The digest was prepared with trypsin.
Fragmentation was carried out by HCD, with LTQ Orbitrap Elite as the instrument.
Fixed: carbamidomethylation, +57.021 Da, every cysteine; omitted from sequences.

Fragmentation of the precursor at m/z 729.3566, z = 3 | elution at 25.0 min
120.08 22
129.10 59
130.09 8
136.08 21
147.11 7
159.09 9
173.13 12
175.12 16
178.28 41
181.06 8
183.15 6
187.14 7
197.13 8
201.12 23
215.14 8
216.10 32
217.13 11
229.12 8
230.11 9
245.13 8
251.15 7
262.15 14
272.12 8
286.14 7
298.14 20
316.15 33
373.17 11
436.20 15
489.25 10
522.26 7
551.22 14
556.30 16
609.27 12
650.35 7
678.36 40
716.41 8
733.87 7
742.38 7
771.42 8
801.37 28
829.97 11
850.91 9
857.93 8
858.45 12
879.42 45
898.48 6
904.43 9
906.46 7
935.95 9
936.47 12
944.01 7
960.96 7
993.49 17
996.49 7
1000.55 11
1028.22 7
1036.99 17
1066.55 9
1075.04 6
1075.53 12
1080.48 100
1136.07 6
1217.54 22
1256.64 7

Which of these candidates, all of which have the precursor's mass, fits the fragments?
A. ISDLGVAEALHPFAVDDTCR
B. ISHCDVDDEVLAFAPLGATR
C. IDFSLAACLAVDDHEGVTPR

A. A count of matched b and y ions gives 12 for A, 4 for B and 3 for C.

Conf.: 99%
Peak labels: 120.08 [immonium F]; 173.13 [a_2]; 175.12 [y_1]; 201.12 [b_2]; 217.13 [internal PF-CO]; 229.12 [internal DL]; 245.13 [internal PF]; 251.15 [internal LH]; 272.12 [internal AEA]; 286.14 [internal DLG]; 298.14 [b_3-H2O]; 316.15 [b_3]; 373.17 [internal SDLG]; 436.20 [y_3]; 551.22 [y_4]; 609.27 [y_10++]; 801.37 [y_14++]; 850.91 [y_15++]; 879.42 [y_16++]; 1036.99 [y_19++]; 1080.48 [y_9]; 1217.54 [y_10]